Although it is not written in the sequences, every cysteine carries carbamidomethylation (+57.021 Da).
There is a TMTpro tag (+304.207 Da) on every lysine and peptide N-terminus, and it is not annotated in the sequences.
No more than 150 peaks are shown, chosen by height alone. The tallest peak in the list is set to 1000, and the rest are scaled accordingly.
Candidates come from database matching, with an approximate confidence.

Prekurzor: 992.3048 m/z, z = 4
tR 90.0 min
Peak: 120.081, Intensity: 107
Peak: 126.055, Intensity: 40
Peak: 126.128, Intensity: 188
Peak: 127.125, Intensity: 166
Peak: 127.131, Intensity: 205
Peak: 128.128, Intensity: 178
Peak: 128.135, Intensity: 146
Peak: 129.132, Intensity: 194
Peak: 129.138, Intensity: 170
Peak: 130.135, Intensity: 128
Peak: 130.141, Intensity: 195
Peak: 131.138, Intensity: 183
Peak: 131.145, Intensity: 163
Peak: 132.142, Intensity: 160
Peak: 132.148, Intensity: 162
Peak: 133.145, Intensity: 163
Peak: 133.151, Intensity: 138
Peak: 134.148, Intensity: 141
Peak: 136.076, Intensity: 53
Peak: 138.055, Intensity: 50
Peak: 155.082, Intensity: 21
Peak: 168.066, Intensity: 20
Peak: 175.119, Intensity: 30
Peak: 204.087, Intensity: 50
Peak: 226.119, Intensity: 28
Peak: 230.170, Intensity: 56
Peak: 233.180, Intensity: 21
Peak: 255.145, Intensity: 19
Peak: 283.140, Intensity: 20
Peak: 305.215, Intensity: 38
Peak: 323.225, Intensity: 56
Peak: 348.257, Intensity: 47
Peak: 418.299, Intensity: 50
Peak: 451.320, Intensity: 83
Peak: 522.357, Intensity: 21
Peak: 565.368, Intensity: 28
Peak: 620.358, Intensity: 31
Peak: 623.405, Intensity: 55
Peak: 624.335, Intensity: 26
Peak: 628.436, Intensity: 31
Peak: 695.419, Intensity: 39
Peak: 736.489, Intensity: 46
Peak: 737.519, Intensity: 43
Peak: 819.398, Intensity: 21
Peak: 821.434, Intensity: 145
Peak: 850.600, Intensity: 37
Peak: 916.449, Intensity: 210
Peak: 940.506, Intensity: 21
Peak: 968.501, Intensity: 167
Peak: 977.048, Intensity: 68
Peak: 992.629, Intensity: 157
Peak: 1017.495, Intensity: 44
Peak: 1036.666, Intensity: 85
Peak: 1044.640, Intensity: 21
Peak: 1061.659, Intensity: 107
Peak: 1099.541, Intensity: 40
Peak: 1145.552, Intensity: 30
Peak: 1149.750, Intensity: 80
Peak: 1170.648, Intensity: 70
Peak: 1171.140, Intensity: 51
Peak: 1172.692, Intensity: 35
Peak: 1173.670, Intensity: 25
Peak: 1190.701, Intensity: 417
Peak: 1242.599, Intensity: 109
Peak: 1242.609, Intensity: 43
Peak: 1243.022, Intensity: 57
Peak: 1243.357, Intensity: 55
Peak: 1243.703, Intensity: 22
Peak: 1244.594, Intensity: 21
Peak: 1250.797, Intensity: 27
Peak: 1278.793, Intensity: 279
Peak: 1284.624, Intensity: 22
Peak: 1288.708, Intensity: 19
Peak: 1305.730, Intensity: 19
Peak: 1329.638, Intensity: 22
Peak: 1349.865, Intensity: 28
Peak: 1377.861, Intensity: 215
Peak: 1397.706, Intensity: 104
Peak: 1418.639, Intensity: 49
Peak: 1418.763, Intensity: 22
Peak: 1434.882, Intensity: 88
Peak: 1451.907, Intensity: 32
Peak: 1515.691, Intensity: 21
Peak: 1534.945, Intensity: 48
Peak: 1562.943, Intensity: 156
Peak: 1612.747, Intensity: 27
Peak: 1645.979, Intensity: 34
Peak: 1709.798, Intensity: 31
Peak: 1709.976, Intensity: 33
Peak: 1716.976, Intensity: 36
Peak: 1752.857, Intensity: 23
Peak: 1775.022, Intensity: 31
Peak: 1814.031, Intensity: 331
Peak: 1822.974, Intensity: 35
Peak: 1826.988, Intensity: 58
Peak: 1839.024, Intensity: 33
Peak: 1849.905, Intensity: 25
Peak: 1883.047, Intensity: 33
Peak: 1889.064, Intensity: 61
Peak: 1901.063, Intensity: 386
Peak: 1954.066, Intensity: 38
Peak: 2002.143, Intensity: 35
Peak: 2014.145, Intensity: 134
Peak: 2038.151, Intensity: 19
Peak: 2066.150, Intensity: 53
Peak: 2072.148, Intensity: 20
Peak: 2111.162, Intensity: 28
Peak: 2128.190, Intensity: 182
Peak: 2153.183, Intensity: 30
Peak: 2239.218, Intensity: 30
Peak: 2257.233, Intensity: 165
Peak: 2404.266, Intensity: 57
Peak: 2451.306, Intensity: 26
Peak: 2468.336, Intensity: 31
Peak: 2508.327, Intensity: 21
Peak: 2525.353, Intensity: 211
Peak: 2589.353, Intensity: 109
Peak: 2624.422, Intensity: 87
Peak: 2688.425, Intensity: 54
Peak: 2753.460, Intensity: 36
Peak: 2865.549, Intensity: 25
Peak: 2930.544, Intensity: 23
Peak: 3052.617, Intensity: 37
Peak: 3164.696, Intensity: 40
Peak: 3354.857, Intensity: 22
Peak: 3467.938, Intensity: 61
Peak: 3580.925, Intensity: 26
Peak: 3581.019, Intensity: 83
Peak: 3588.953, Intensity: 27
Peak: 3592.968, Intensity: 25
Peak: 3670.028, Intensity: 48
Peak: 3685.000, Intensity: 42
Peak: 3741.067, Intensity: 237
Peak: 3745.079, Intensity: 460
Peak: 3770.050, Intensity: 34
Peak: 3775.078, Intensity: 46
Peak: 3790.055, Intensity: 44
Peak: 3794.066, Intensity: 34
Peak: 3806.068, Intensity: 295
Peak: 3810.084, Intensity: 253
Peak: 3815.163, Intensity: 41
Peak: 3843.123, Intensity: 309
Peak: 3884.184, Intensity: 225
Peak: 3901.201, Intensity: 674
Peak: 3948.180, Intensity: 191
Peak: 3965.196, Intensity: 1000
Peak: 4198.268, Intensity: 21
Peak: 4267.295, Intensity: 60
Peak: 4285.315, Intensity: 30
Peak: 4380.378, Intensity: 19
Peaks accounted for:
* 175.119 = y1 +R
* 695.419 = y6
* 1061.659 = y9 +PIR
* 1190.701 = y10 +E
* 1305.730 = y11 +D
* 1716.976 = y15
* 1814.031 = y16 +P
* 1901.063 = y17 +S
* 2014.145 = y18 +I
* 2128.190 = y19 +N
* 2257.233 = y20 +E
* 2404.266 = y21 +M(ox)
* 2589.353 = y23 +GQ
* 2688.425 = y24 +V
* 2930.544 = y26 +LE
* 737.519 = b1 +K
* 850.600 = b2 +I
* 1036.666 = b4 +GE
* 1149.750 = b5 +L
* 1278.793 = b6 +E
* 1377.861 = b7 +V
* 1434.882 = b8 +G
* 1562.943 = b9 +Q
* 1709.976 = b10 +M(ox)
* 1839.024 = b11 +E
* 2066.150 = b13 +NI
* 2153.183 = b14 +S
* 3467.938 = b26
* 255.145 = y2-17
* 1044.640 = y9-17
* 1172.692 = y10-18
* 1173.670 = y10-17
* 1288.708 = y11-17
* 1883.047 = y17-18
* 2111.162 = y19-17
* 2239.218 = y20-18
* 2468.336 = y22-64
* 2525.353 = y23-64
* 2624.422 = y24-64
* 2753.460 = y25-64
* 3052.617 = y28-64
* 1645.979 = b10-64
* 1775.022 = b11-64
* 1889.064 = b12-64
* 2002.143 = b13-64
* 3775.078 = b29-17
* 1250.797 = a6
* 1349.865 = a7
* 1534.945 = a9
* 2038.151 = a13
* 283.140 = int PGQ
* 624.335 = int PGQIID
* 305.215 = tag ion
* 126.128 = tag reporter
* 127.125 = tag reporter
* 127.131 = tag reporter
* 128.128 = tag reporter
* 128.135 = tag reporter
* 129.132 = tag reporter
* 129.138 = tag reporter
* 130.135 = tag reporter
* 130.141 = tag reporter
* 131.138 = tag reporter
* 131.145 = tag reporter
* 132.142 = tag reporter
* 132.148 = tag reporter
* 133.145 = tag reporter
* 133.151 = tag reporter
* 134.148 = tag reporter
Call: KIGELEVGQM(ox)ENISPGQIIDEPIRPVNIPR (almost certain)
Modifications: oxidation on M10 | Chemical formula: C162[13C]14H295N43[15N]4O53S | Calculated monoisotopic mass: 3965.1905 Da | Bonds covered: 20 of 29 | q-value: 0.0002 | Source protein: Unconventional myosin-Va (Myo5a, Q9QYF3) | Position in protein: 1412-1441 | Organism: Rattus norvegicus

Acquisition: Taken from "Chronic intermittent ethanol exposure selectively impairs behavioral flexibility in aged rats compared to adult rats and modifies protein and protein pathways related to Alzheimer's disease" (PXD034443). organism=Rattus norvegicus. Sample details: material: hippocampus; time: young adult (8 weeks old at start); tmt mix: ethanol gavage and water gavage rats; fraction: 1. Cleavage enzyme: trypsin. Instrument used: Q Exactive HF.